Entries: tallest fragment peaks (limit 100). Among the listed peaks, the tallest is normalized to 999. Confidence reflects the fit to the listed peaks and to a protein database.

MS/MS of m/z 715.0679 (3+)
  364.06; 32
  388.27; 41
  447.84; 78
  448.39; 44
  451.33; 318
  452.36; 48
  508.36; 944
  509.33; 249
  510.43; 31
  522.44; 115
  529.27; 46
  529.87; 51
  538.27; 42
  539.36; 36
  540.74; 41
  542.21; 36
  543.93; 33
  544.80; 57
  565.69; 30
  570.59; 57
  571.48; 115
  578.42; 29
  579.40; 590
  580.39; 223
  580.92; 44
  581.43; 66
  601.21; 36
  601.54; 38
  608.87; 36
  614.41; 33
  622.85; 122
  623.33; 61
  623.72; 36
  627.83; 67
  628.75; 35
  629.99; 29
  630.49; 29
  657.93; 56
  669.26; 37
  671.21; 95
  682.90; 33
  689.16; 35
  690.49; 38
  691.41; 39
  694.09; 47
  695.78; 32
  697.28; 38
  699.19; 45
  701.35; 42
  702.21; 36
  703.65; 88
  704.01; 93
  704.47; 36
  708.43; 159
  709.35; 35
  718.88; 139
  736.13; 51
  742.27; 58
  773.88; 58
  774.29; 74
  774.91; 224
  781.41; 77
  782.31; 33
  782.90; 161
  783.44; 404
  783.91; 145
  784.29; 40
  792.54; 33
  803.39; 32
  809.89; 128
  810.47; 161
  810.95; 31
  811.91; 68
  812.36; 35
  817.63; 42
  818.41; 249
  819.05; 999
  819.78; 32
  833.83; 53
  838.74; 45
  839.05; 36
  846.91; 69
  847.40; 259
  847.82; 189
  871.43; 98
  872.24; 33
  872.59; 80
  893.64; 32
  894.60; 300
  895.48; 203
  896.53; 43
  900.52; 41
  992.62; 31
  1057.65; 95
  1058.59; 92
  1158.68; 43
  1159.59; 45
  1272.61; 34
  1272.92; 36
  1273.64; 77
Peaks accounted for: 451.33 = y1; 508.36 = y2; 579.40 = y3; 708.43 = y4; 871.43 = y5; 781.41 = b4; 894.60 = b5; 1057.65 = b6; 1158.68 = b7; 718.88 = b9^2+; 782.90 = b10^2+; 818.41 = b11^2+; 847.40 = b12^2+; 691.41 = y4-17; 452.36 = y1 isotope; 509.33 = y2 isotope; 580.39 = y3 isotope; 709.35 = y4 isotope; 782.31 = b4 isotope; 872.24 = y5 isotope; 895.48 = b5 isotope
Leading candidate: (tmtpro)-YISLIYTNYEAGK(tmtpro) 0.99
PTMs: a TMTpro tag on the N-terminus and a TMTpro tag on K13; Explained intensity: 42%; Bonds covered: 9 of 12; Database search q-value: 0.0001; Protein's organism: Homo sapiens; Observed mass: 2142.182 Da; Order taken from the database: Y1-L4

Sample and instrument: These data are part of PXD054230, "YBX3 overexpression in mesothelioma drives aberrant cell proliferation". Material from Homo sapiens was analysed. The sample: material: cultured cells; mixed conditions: mesothelioma patient-derived cell lines 7T, 8T, 13T and healthy primary control cells. Digestion enzyme: trypsin. Precursors were fragmented using CID; instrument: Orbitrap Fusion Lumos. The fragment scans are low resolution (about ±0.5 m/z).